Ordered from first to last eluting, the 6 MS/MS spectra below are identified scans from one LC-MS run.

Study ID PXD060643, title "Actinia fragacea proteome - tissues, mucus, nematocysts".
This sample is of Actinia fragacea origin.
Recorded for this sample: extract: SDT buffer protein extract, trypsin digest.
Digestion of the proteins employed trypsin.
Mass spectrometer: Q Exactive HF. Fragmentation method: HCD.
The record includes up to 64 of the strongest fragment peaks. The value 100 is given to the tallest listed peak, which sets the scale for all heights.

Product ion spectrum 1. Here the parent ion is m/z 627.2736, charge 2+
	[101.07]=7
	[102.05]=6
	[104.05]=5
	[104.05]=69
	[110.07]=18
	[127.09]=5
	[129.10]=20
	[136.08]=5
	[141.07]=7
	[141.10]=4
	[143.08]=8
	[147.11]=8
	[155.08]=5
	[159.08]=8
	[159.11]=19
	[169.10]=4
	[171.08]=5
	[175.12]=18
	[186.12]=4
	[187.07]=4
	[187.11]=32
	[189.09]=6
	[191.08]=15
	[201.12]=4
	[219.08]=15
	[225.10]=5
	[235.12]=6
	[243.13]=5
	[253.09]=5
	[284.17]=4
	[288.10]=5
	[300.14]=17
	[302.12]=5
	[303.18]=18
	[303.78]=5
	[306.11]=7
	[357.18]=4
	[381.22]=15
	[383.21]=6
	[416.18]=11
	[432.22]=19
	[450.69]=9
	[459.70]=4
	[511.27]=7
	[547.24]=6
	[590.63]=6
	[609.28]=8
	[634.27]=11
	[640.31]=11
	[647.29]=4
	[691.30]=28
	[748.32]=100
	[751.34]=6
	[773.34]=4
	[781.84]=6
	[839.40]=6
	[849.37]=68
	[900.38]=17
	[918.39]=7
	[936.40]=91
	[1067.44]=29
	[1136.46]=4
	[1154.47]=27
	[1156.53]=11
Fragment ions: 101.07 imm(Q) | 102.05 imm(E) | 104.05 imm(M) | 141.07 internal TG-H2O | 159.08 internal TG | 159.11 a2 | 169.10 b2-H2O | 171.08 internal ST-H2O | 175.12 y1 | 187.11 b2 | 189.09 internal ST | 191.08 internal SM-CO | 219.08 internal SM | 288.10 internal SMS-H2O | 300.14 b3-H2O | 303.18 y2 | 306.11 internal SMS | 416.18 y8-H2O++ | 432.22 y3 | 459.70 y9-H2O++ | 547.24 y4 | 634.27 y5 | 691.30 y6 | 748.32 y7 | 849.37 y8 | 918.39 y9-H2O | 936.40 y9 | 1067.44 y10 | 1136.46 y11-H2O | 1154.47 y11
Peptide: VSMSTGGSDEQR
P(correct): 99%
Molecular formula: C47H80N16O22S; Calculated monoisotopic mass: 1252.5354 Da; Bonds covered: 11 of 11; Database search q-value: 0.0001; From protein: Pericentriolar material 1 protein-like isoform X1 (LOC116292407, A0A6P8HI87); Location: 241-252; Neutral mass: 1252.533 Da

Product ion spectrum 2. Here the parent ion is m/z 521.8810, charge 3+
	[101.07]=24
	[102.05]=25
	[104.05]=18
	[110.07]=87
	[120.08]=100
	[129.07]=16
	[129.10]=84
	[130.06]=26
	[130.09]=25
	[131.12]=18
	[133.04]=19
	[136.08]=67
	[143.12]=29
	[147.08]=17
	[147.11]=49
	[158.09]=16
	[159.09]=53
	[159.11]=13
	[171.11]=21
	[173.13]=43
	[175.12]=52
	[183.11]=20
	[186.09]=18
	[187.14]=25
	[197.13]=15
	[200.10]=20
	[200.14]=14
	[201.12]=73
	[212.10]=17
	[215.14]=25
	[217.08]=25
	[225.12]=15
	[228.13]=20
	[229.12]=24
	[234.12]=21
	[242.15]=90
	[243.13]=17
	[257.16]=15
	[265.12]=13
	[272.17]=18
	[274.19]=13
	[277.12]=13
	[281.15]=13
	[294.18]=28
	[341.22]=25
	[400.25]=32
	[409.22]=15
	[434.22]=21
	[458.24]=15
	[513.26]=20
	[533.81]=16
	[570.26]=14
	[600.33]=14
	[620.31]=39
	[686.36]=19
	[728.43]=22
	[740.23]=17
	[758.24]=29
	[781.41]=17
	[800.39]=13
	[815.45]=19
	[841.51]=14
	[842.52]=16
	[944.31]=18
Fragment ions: 102.05 imm(E) | 110.07 imm(H) | 133.04 imm(C(cam)) | 158.09 y1-NH3 | 159.09 imm(W) | 175.12 y1 | 217.08 a2 | 257.16 y2-NH3 | 274.19 y2 | 434.22 y3 | 620.31 y5 | 740.23 b6-H2O | 758.24 b6 | 944.31 b7
Peptide: DEC[+57.0215]HSEWVSC[+57.0215]VR
P(correct): 85%
Lower-ranked matches: other [15%]
Molecular formula: C63H94N20O23S2; Calculated monoisotopic mass: 1562.6242 Da; Bonds covered: 5 of 11; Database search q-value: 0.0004; From protein: Small ribosomal subunit protein RACK1 (LOC116294139, A0A6P8HXZ7); Location: 144-155; Neutral mass: 1562.621 Da

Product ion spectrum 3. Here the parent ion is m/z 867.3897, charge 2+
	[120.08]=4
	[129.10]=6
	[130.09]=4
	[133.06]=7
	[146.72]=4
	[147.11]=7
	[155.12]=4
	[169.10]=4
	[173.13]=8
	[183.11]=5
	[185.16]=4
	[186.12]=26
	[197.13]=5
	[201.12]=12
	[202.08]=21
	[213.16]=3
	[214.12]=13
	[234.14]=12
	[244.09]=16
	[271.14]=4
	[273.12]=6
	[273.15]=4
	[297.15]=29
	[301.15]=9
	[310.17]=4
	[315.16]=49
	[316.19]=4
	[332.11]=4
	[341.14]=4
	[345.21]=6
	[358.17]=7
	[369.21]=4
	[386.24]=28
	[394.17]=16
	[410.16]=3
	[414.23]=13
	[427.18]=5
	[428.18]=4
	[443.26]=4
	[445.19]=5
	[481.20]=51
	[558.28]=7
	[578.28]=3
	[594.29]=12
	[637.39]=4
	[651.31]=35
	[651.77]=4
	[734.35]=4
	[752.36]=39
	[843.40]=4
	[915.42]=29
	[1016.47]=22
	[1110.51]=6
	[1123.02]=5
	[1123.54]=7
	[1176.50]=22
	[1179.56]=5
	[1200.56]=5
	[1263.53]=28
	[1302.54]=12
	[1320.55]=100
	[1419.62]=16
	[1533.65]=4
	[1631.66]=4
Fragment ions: 129.10 y1-H2O | 130.09 y1-NH3 | 147.11 y1 | 173.13 a2 | 183.11 b2-H2O | 186.12 internal NV-CO | 201.12 b2 | 202.08 internal SN | 214.12 internal NV | 234.14 y2 | 271.14 internal NVG | 297.15 b3-H2O | 301.15 internal SNV | 315.16 b3 | 358.17 internal SNVG | 386.24 a4 | 394.17 y3 | 414.23 b4 | 481.20 y4 | 558.28 b6 | 594.29 y5 | 651.31 y6 | 651.77 y12-H2O++ | 734.35 y7-H2O | 752.36 y7 | 915.42 y8 | 1016.47 y9 | 1176.50 y10 | 1263.53 y11 | 1302.54 y12-H2O | 1320.55 y12 | 1419.62 y13 | 1533.65 y14
Peptide: ISNVGSC[+57.0215]TYTGLSC[+57.0215]SK
P(correct): 99%
Molecular formula: C70H116N20O27S2; Calculated monoisotopic mass: 1732.7760 Da; Bonds covered: 14 of 15; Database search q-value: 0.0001; From protein: Ganglioside GM2 activator-like (LOC116307943, A0A6P8J8N3); Location: 91-106; Neutral mass: 1732.765 Da

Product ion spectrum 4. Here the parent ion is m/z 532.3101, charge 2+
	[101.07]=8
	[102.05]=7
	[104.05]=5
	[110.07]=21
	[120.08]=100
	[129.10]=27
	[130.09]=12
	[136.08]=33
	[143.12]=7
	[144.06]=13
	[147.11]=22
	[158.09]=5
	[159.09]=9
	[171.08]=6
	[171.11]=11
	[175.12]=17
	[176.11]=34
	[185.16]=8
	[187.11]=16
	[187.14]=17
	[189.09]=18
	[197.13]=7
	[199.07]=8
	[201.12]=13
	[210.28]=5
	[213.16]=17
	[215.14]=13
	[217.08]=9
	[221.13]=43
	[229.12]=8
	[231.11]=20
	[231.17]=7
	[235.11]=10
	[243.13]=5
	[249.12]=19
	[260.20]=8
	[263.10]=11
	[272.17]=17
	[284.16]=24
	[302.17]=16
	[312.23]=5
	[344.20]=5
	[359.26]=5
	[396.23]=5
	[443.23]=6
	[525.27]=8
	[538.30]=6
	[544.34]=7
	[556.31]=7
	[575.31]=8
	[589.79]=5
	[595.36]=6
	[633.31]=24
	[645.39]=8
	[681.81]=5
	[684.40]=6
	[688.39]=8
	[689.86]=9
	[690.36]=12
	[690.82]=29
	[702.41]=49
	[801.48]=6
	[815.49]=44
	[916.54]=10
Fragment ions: 101.07 imm(Q) | 120.08 imm(F) | 129.10 y1-H2O | 130.09 y1-NH3 | 147.11 y1 | 221.13 a2 | 231.11 b2-H2O | 249.12 b2 | 260.20 y2 | 344.20 b3-H2O | 359.26 y3 | 544.34 y5 | 645.39 y6 | 684.40 y7-H2O | 702.41 y7 | 815.49 y8 | 916.54 y9
Peptide: FTLGTGQVIK
P(correct): 99%
Molecular formula: C49H82N12O14; Calculated monoisotopic mass: 1062.6073 Da; Bonds covered: 8 of 9; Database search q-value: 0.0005; From protein: peptidylprolyl isomerase (LOC116288405, A0A6P8HEJ7); Location: 78-87; Neutral mass: 1062.606 Da

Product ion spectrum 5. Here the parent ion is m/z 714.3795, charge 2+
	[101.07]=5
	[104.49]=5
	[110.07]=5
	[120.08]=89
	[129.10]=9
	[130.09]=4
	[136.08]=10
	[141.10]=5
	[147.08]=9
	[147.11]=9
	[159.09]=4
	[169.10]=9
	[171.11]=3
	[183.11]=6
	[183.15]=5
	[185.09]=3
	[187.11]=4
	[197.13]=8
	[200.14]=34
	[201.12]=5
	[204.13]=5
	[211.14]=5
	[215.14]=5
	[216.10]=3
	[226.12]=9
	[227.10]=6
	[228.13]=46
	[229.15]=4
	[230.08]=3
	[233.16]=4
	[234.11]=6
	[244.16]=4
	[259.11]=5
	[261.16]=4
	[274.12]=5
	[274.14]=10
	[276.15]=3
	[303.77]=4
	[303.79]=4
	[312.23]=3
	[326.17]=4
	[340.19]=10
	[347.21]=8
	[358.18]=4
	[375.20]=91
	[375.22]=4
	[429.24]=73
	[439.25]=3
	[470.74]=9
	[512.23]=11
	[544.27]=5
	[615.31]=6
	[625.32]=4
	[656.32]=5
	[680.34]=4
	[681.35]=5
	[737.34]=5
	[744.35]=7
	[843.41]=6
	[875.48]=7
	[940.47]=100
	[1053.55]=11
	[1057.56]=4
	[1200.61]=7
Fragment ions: 101.07 imm(Q) | 120.08 imm(F) | 129.10 y1-H2O | 130.09 y1-NH3 | 147.11 y1 | 183.15 internal IP-CO | 187.11 y2-NH3 | 197.13 internal PV | 200.14 a2 | 204.13 y2 | 211.14 internal IP | 226.12 internal PQ | 228.13 b2 | 233.16 internal LF-CO | 261.16 internal LF | 326.17 internal PVE | 347.21 a3 | 358.18 b3-NH3 | 375.20 b3 | 429.24 y4 | 439.25 internal IPVE | 470.74 y9++ | 512.23 internal PVEAD | 544.27 y5 | 615.31 y6 | 744.35 y7 | 843.41 y8 | 940.47 y9 | 1053.55 y10 | 1200.61 y11
Peptide: NLFIPVEADPQGK
P(correct): 99%
Molecular formula: C65H102N16O20; Calculated monoisotopic mass: 1426.7456 Da; Bonds covered: 10 of 12; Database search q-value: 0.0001; From protein: Acyl-CoA dehydrogenase family member 10-like (LOC116292790, A0A6P8HTJ2); Location: 686-698; Neutral mass: 1426.744 Da

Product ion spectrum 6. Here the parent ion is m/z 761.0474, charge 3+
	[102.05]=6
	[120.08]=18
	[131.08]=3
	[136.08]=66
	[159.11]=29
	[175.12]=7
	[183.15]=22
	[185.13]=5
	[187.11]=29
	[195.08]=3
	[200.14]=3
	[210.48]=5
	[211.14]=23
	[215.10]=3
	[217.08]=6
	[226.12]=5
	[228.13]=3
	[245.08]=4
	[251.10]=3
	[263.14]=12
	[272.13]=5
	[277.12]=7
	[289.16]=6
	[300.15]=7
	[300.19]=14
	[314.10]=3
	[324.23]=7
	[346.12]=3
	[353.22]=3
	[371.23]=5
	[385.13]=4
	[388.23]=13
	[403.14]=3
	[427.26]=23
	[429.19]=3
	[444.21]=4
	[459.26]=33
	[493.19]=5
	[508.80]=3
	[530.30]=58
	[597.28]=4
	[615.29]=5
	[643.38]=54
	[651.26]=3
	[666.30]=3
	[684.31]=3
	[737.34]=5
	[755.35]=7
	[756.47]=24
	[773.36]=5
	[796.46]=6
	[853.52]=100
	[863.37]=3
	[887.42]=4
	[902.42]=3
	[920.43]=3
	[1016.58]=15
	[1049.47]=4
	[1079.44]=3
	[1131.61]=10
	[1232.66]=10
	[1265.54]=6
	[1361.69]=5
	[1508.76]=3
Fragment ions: 102.05 imm(E) | 120.08 imm(F) | 136.08 imm(Y) | 159.11 a2 | 175.12 y1 | 183.15 internal PL-CO | 185.13 internal LA | 187.11 b2 | 211.14 internal PL | 217.08 internal ES | 245.08 internal DE | 272.13 y2-NH3 | 277.12 internal FE | 289.16 y2 | 300.15 internal LAD | 300.19 b3 | 324.23 internal PLL | 346.12 internal ETD | 353.22 b4-H2O | 371.23 b4 | 388.23 y3 | 403.14 internal ADES | 427.26 y8++ | 429.19 internal LADE | 459.26 y4 | 493.19 internal FETD | 508.80 y9++ | 530.30 y5 | 597.28 b6-H2O | 615.29 b6 | 643.38 y6 | 684.31 b7-H2O | 755.35 b8-H2O | 756.47 y7 | 773.36 b8 | 853.52 y8 | 902.42 b9-H2O | 920.43 b9 | 1016.58 y9 | 1049.47 b10 | 1131.61 y10 | 1232.66 y11 | 1265.54 b12 | 1361.69 y12 | 1508.76 y13
Peptide: SVLADESAFETDYPLLAAVNR
P(correct): 99%
Molecular formula: C101H157N25O35; Calculated monoisotopic mass: 2280.1274 Da; Bonds covered: 17 of 20; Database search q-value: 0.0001; From protein: Aminopeptidase W07G4.4 (LOC116302420, A0A6P8IMG4); Location: 210-230; Neutral mass: 2280.120 Da